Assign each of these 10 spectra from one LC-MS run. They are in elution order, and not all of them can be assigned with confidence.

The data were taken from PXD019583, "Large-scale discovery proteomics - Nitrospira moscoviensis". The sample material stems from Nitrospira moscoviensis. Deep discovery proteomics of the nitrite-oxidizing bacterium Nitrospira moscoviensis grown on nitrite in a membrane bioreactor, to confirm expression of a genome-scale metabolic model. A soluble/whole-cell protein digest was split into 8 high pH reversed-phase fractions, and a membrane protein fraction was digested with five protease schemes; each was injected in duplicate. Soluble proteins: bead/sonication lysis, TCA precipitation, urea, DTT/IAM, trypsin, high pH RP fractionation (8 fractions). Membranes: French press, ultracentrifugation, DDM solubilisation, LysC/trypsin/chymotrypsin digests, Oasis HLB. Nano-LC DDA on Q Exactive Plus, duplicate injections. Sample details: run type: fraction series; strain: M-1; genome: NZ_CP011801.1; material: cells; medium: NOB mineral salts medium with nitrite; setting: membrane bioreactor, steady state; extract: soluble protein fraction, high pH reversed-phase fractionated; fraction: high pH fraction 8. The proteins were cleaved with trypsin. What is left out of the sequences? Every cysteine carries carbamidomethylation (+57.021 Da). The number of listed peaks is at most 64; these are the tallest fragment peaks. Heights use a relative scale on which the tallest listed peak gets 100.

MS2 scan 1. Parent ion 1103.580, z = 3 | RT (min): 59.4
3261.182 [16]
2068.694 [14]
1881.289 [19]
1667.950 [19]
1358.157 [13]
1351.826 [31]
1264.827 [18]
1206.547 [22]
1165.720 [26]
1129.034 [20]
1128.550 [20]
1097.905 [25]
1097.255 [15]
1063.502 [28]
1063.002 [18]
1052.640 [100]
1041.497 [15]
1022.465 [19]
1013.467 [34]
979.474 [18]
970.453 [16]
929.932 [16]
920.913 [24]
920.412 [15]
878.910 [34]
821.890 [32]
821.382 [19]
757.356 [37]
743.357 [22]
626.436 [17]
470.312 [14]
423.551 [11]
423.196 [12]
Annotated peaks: 626.436 = y5+, 1052.640 = y9+, 1165.720 = y10+, 1351.826 = y12+, 423.196 = b4+, 1206.547 = b11+, 757.356 = b14++, 821.382 = b15++, 878.910 = b16++, 1022.465 = b19++, 1128.550 = b21++, 920.412 = b17-H2O++, 920.913 = b17-NH3++, 970.453 = b18-NH3++, 1013.467 = b19-H2O++, 1063.002 = b20-H2O++, 1063.502 = b20-NH3++, 1097.255 = parent-H2O+++, 821.890 = b15++ M+1
Likeliest peptide: HAVDQERPSADLGHQDTVSVLPTVELRPIK as its M+1 isotope
Reliability: 90%
Formula: C143H235N43O47; Observed mass: 3307.718 Da (M+1 peak); Order taken from the database: H1-D4, Q5-D11, L12-H14, T17-V18, P22-E25, L26-K30

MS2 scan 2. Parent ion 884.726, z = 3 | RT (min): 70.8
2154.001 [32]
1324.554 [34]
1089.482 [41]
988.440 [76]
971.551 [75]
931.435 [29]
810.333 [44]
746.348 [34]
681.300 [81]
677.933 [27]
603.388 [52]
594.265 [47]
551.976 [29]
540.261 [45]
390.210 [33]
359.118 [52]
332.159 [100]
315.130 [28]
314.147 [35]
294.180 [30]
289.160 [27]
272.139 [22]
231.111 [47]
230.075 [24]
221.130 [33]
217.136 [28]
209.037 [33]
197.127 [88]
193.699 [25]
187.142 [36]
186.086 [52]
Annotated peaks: 289.160 = y2+, 390.210 = y3+, 594.265 = y5+, 681.300 = y6+, 810.333 = y7+, 1324.554 = y13+, 272.139 = y2-NH3+, 988.440 = y10-CH4SO+, 231.111 = b2-H2O+, 332.159 = b3-H2O+, 221.130 = a2+, 315.130 = int. GQE, 359.118 = int. DNE
Likeliest peptide: FTTIMLDNEVYGNTGGQESGM(+15.99)TNR as its M+1 isotope
Reliability: 90%
Formula: C109H171N31O42S2; Observed mass: 2651.156 Da (M+1 peak); Order taken from the database: F1-Y11, G12-Q17, G20-M21, N23-R24

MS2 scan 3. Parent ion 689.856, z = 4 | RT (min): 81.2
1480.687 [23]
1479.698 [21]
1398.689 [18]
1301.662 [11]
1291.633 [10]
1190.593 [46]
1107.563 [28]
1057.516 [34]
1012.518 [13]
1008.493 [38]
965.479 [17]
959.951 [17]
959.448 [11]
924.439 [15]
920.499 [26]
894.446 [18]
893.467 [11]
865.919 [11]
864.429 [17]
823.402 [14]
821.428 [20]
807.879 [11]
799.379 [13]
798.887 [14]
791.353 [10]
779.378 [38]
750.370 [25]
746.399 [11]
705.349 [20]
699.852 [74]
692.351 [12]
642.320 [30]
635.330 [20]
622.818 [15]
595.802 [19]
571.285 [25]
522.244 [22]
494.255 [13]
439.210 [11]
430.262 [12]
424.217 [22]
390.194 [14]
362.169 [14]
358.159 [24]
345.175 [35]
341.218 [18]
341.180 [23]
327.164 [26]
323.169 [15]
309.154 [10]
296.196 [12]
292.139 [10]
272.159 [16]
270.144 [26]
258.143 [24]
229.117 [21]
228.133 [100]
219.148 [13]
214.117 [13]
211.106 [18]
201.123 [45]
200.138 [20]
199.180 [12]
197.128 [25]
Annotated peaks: 424.217 = y4+, 571.285 = y5+, 642.320 = y6+, 779.378 = y7+, 390.194 = y7++, 965.479 = y9+, 1190.593 = y11+, 595.802 = y11++, 1291.633 = y12+, 1479.698 = y14+, 959.448 = y18++, 1057.516 = y20++, 705.349 = y20+++, 272.159 = b3+, 341.180 = b4-H2O+, 258.143 = int. SIG, 309.154 = int. TPQ-H2O, 327.164 = int. TPQ, 345.175 = int. SSIG, 439.210 = int. MGHL, 522.244 = int. PVMGH, 635.330 = int. PVMGHL, 959.951 = y18++ M+1
Likeliest peptide: AISSIGIPVMGHLGMTPQSVHAFGGYK as its M+1 isotope
Reliability: 90%
Formula: C124H195N33O34S2; Observed mass: 2755.395 Da (M+1 peak); Order taken from the database: A1-S3, S4-I7, P8-V9, M10-L13, G14-M15, P17-Q18, S19-V20, G24-K27

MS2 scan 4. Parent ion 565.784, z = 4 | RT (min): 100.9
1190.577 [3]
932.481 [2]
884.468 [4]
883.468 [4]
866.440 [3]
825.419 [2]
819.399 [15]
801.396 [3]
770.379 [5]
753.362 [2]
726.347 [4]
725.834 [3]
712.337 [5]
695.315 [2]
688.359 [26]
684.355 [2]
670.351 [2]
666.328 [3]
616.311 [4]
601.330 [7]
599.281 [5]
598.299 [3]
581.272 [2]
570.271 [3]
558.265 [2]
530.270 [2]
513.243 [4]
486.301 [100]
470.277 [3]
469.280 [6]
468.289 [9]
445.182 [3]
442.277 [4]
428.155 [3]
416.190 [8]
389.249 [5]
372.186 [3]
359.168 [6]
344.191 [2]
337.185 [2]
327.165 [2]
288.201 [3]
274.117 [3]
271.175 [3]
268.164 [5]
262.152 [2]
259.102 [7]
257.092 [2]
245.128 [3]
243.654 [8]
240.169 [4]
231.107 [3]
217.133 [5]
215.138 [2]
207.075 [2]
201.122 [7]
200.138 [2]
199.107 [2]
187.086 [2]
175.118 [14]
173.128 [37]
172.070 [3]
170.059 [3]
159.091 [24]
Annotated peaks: 175.118 = y1+, 288.201 = y2+, 389.249 = y3+, 486.301 = y4+, 243.654 = y4++, 601.330 = y5+, 688.359 = y6+, 819.399 = y7+, 932.481 = y8+, 1190.577 = y11+, 201.122 = b2+, 616.311 = b6+, 770.379 = b8+, 883.468 = b9+, 271.175 = y2-NH3+, 468.289 = y4-H2O+, 670.351 = y6-H2O+, 337.185 = b4-H2O+, 598.299 = b6-H2O+, 599.281 = b6-NH3+, 866.440 = b9-NH3+, 173.128 = a2+, 172.070 = int. GN, 199.107 = int. PT, 215.138 = int. TL, 217.133 = int. PF-CO, 245.128 = int. PF, 259.102 = int. SGN, 268.164 = int. LGP, 274.117 = int. WS, 359.168 = int. PFN, 372.186 = int. SGNI, 416.190 = int. GPFN, 445.182 = int. WSGN, 513.243 = int. PFNPG, 159.091 = Imm-W, 884.468 = b9+ M+1
Likeliest peptide: SLGPFNPGIWSGNIMSDPTLR as its M+1 isotope
Reliability: 99%
Formula: C101H155N27O30S; Observed mass: 2259.107 Da (M+1 peak); Order taken from the database: S1-L2, G3-N6, P7-G8, S11-N13

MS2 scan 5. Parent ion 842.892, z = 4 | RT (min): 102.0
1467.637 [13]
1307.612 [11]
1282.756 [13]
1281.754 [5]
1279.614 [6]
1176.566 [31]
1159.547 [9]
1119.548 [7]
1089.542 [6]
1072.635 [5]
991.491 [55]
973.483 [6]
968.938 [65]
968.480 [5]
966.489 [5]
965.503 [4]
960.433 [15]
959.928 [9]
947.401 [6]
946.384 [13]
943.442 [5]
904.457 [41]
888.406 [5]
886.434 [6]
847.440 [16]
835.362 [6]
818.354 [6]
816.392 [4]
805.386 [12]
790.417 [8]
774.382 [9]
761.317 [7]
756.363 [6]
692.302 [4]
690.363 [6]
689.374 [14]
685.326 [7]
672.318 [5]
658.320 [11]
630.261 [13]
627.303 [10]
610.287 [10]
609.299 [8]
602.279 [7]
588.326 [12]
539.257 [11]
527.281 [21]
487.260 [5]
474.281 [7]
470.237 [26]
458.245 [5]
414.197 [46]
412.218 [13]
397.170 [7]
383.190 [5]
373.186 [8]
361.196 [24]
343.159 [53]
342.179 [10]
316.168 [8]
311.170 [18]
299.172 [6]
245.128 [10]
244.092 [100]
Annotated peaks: 361.196 = y2+, 474.281 = y3+, 588.326 = y4+, 689.374 = y5+, 790.417 = y6+, 847.440 = y7+, 904.457 = y8+, 991.491 = y9+, 1119.548 = y10+, 1176.566 = y11+, 1307.612 = y12+, 1467.637 = y13+, 968.938 = y17++, 244.092 = b2+, 343.159 = b3+, 414.197 = b4+, 527.281 = b5+, 658.320 = b6+, 805.386 = b7+, 973.483 = y9-H2O+, 1159.547 = y11-NH3+, 959.928 = y17-H2O++, 960.433 = y17-NH3++, 397.170 = b4-NH3+, 245.128 = int. IM, 299.172 = int. QVA, 311.170 = int. PVN, 316.168 = int. AIM, 342.179 = int. PPF, 373.186 = int. PFQ, 412.218 = int. PVNT, 470.237 = int. PPFQ
Likeliest peptide: DQVAIMFPVNTSGAPPFQCMGQSGGTTNIWR as its M+1 isotope
Reliability: 80%
Next best: DQVAIMFPVN(+0.98)TSGAPPFQCMGQSGGTTNIWR, 15%
Observed mass: 3367.539 Da (M+1 peak)

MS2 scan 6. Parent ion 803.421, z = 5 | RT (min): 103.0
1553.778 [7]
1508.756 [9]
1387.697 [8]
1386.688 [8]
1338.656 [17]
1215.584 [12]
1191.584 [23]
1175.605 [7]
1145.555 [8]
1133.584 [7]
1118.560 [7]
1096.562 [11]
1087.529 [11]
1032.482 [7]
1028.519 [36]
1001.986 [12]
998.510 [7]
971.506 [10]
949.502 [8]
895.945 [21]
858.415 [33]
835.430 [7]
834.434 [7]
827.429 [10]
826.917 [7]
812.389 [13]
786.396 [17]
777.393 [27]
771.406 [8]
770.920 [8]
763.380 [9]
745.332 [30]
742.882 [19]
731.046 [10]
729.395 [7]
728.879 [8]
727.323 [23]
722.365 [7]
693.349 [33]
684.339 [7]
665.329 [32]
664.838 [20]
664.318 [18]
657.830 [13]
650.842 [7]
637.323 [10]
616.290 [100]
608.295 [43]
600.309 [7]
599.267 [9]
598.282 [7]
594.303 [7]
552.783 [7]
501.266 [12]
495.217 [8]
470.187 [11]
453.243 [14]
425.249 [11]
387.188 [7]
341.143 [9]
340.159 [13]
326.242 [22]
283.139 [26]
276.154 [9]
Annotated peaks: 276.154 = y2+, 616.290 = y5+, 745.332 = y6+, 858.415 = y7+, 971.506 = y8+, 1028.519 = y9+, 1191.584 = y10+, 1338.656 = y11+, 1508.756 = y13+, 895.945 = y16++, 1001.986 = y18++, 326.242 = b3+, 770.920 = b16++, 387.188 = y3-H2O+, 598.282 = y5-H2O+, 599.267 = y5-NH3+, 727.323 = y6-H2O+, 283.139 = int. PGQ, 340.159 = int. PGQG, 341.143 = int. EPN, 453.243 = int. PGQGL, 470.187 = int. EPNE, 495.217 = int. PDPGQ, 600.309 = int. PGQGLF
Likeliest peptide: IIVPGPAGFHPPSAAQLGVSLPDPGQGLFYGLLEPNEEK as its M+1 isotope
Reliability: 85%
Formula: C186H283N45O54; Observed mass: 4012.069 Da (M+1 peak); Order taken from the database: I1-V3, P4-Q16, L17-L21, P22-D23, P24-Q26, G27-L28, P35-E37, E38-K39

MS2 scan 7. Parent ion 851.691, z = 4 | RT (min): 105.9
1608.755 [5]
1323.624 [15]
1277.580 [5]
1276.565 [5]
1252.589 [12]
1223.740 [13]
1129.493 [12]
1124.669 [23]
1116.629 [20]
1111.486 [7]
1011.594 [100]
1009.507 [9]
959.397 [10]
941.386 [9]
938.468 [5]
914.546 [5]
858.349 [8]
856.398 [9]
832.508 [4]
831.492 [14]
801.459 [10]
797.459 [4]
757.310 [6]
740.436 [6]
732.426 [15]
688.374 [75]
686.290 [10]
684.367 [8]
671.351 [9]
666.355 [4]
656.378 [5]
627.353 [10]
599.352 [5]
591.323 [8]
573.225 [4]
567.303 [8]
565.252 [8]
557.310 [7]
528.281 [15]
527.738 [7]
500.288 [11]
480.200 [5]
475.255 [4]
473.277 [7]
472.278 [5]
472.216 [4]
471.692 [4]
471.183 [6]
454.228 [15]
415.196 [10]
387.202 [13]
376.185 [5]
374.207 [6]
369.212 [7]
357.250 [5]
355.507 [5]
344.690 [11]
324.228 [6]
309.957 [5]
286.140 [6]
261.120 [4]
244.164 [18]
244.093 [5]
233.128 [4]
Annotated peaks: 591.323 = y5+, 688.374 = y6+, 344.690 = y6++, 801.459 = y7+, 914.546 = y8+, 1011.594 = y9+, 1124.669 = y10+, 1223.740 = y11+, 858.349 = b8+, 959.397 = b9+, 1129.493 = b11+, 1276.565 = b12+, 671.351 = y6-NH3+, 941.386 = b9-H2O+, 1111.486 = b11-H2O+, 233.128 = int. PY-CO, 261.120 = int. PY, 324.228 = int. LPL, 374.207 = int. PYI, 415.196 = int. PGPY, 473.277 = int. PYIV, 528.281 = int. PGPYI, 1277.580 = b12+ M+1
Likeliest peptide: TPEEDTGQTLGFYGVGPGPYIVLPLLPPFTAR as its M+1 isotope
Reliability: 90%
Formula: C160H240N36O46; Observed mass: 3402.735 Da (M+1 peak); Order taken from the database: T1-Q8, L10-G11, Y13-I21, P28-R32

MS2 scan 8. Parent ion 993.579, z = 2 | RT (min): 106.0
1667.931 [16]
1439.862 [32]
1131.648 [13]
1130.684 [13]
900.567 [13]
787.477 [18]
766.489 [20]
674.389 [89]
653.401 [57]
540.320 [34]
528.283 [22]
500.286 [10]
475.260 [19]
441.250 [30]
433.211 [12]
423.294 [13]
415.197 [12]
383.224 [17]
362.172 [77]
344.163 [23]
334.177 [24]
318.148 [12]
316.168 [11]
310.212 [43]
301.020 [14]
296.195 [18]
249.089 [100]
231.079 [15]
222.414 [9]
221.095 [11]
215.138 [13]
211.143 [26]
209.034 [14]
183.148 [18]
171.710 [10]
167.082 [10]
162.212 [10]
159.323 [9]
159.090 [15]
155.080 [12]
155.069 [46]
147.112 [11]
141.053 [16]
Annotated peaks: 147.112 = y1+, 674.389 = y6+, 787.477 = y7+, 900.567 = y8+, 1130.684 = y10+, 1439.862 = y13+, 249.089 = b2+, 362.172 = b3+, 475.260 = b4+, 231.079 = b2-H2O+, 344.163 = b3-H2O+, 528.283 = b5-H2O+, 221.095 = a2+, 334.177 = a3+, 183.148 = int. PI-CO, 211.143 = int. PI, 215.138 = int. TI, 296.195 = int. PVV, 310.212 = int. PIV, 423.294 = int. VLLP, 441.250 = int. PIVM, 540.320 = int. PIVMV, 653.401 = int. PIVMVL
Likeliest peptide: M(+15.99)TILAPIVMVLLPVVMTK as its M+1 isotope
Reliability: 99%
Formula: C92H165N19O22S3; Observed mass: 1985.143 Da (M+1 peak); Order taken from the database: M1-T2, P6-V8, M9-V10, P13-T17

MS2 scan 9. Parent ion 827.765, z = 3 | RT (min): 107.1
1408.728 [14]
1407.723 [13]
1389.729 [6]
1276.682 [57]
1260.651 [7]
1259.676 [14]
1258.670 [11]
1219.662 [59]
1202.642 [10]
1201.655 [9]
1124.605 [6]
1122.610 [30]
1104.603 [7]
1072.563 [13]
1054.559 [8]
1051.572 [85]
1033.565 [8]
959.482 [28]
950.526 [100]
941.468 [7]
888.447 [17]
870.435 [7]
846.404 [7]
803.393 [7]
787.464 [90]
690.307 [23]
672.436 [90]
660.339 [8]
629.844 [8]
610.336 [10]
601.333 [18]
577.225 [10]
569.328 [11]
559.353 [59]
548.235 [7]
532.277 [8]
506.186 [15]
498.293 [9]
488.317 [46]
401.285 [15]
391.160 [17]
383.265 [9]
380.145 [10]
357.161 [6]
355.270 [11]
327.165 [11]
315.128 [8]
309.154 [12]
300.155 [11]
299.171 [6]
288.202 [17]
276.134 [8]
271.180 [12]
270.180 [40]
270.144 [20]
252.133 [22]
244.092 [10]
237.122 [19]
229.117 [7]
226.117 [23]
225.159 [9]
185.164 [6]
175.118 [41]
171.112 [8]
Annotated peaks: 175.118 = y1+, 288.202 = y2+, 401.285 = y3+, 488.317 = y4+, 559.353 = y5+, 672.436 = y6+, 787.464 = y7+, 950.526 = y8+, 1051.572 = y9+, 1122.610 = y10+, 1219.662 = y11+, 610.336 = y11++, 1276.682 = y12+, 1407.723 = y13+, 171.112 = b2+, 270.180 = b3+, 383.265 = b4+, 498.293 = b5+, 888.447 = b8+, 959.482 = b9+, 1072.563 = b10+, 1033.565 = y9-H2O+, 1104.603 = y10-H2O+, 1201.655 = y11-H2O+, 1202.642 = y11-NH3+, 601.333 = y11-H2O++, 1258.670 = y12-H2O+, 629.844 = y12-H2O++, 870.435 = b8-H2O+, 941.468 = b9-H2O+, 1054.559 = b10-H2O+, 355.270 = a4+, 226.117 = int. GPA, 229.117 = int. ID, 244.092 = int. QD, 252.133 = int. PAT-H2O, 270.144 = int. PAT, 276.134 = int. FQ, 300.155 = int. DAL, 315.128 = int. QDA, 327.165 = int. GPAT, 380.145 = int. TYD, 391.160 = int. DFQ, 506.186 = int. DFQD, 548.235 = int. PATYD, 1259.676 = y12-H2O+ M+1, 1408.728 = y13+ M+1
Likeliest peptide: LGVIDFQDALMGPATYDLASLLR as its M+2 isotope
Reliability: 99%
Formula: C112H179N27O34S; Observed mass: 2480.273 Da (M+2 peak); Order taken from the database: L1-G2, F6-D8

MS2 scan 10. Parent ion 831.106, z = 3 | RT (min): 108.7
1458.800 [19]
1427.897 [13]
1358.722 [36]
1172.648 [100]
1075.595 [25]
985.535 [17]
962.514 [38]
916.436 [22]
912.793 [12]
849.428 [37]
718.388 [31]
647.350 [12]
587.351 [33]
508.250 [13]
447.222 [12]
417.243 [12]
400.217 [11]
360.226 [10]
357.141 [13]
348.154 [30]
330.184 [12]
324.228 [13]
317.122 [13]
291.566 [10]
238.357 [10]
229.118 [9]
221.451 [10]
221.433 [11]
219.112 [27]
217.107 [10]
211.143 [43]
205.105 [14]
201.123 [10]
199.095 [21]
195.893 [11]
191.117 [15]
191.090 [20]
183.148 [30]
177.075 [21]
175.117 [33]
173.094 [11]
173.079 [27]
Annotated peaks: 175.117 = y1+, 417.243 = y3+, 587.351 = y5+, 718.388 = y6+, 849.428 = y7+, 962.514 = y8+, 1075.595 = y9+, 1172.648 = y10+, 1358.722 = y11+, 219.112 = b2+, 348.154 = b3+, 447.222 = b4+, 400.217 = y3-NH3+, 916.436 = b9-H2O+, 191.117 = a2+, 183.148 = int. PL-CO, 201.123 = int. LS, 211.143 = int. PL, 229.118 = int. EV, 324.228 = int. PLL
Likeliest peptide: FAEVLSDATVVWPLLMMGLLER as its M+1 isotope
Reliability: 99%
Formula: C115H184N26O31S2; Observed mass: 2490.296 Da (M+1 peak); Order taken from the database: F1-A2, L5-V11, G18-L19, L20-E21